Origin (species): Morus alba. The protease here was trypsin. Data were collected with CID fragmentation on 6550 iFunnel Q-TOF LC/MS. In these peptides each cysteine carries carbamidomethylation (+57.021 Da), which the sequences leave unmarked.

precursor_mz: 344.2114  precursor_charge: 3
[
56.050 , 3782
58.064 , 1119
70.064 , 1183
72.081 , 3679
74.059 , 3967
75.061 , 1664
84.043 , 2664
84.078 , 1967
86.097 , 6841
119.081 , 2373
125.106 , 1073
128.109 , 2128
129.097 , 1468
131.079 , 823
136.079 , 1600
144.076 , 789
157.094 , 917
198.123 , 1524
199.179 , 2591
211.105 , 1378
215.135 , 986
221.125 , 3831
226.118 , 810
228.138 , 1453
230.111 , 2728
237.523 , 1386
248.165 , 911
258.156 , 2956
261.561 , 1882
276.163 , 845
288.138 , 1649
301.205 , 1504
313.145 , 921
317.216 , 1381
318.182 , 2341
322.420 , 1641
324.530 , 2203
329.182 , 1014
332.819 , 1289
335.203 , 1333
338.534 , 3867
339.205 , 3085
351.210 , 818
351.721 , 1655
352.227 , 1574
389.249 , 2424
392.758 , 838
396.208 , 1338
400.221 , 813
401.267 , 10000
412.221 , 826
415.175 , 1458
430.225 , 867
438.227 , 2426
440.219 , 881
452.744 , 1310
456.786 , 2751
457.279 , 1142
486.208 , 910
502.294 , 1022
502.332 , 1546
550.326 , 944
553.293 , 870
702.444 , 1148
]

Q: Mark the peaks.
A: y1^2+ at 74.059, y3 at 389.249, y4 at 502.332, y5^2+ at 301.205, y6 at 702.444, y6^2+ at 351.721, y7^2+ at 401.267, b2 at 230.111, b3 at 329.182, b4 at 430.225, y8-NH3^2+ at 456.786, b4-H2O at 412.221, prec-NH3^3+ at 338.534, V immonium at 72.081, Q-NH3 immonium at 84.043, L/I immonium at 86.097

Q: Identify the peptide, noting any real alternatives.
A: TQVTVINKK (probable, 90%)

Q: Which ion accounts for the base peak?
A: Assignment for m/z 401.267: y7^2+, i.e. the last 7 residues (VTVINKK), charge 2+.

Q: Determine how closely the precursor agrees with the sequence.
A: Calc. m/z 344.2134, error -5.7 ppm.

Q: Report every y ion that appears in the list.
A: y1, y3, y4, y5, y6 and y7.